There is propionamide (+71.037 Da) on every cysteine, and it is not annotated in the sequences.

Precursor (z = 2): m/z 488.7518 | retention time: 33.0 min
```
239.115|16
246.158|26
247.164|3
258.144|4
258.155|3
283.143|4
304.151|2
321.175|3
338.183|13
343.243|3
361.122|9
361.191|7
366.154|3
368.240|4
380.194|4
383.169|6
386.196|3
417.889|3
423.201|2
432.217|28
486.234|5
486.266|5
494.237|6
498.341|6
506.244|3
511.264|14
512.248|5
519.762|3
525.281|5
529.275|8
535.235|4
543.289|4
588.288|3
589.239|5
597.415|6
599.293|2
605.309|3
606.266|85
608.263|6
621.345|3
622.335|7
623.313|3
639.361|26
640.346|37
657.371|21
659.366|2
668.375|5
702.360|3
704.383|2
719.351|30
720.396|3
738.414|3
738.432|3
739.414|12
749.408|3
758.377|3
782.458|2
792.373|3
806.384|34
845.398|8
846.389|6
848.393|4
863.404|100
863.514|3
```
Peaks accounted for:
863.404 → y8
606.266 → y5
806.384 → y7
719.351 → y6
432.217 → y4
246.158 → y2
845.398 → y8-H2O
589.239 → y5-NH3
258.144 → b3
423.201 → y8-H2O 2+
Plausible peptides:
#1 IGSLCADAR: secure, 99%
Modified residues: only the fixed ones | Theoretical neutral mass: 975.4808 Da | Matched intensity: 50% | Bond coverage: 6 of 8 | Protein: Myelin proteolipid protein (PLP1, P60201) | Position in protein: 197-205 | Cleavage: one end was not made by the enzyme | Residues the ladder does not order: A6-D7, A8-R9

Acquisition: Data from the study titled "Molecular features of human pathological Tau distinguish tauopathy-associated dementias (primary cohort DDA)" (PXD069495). The specimen is from Homo sapiens. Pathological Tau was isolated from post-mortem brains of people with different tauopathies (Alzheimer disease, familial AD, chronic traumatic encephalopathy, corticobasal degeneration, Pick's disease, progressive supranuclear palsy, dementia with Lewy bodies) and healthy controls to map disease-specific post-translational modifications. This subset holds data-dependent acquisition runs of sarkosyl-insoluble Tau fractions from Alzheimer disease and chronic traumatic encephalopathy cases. Recorded for this sample: material: cerebral cortex; clinical group: Alzheimer disease; extract: sarkosyl-insoluble fraction. Proteolysis: trypsin. The measurements were made on timsTOF Pro.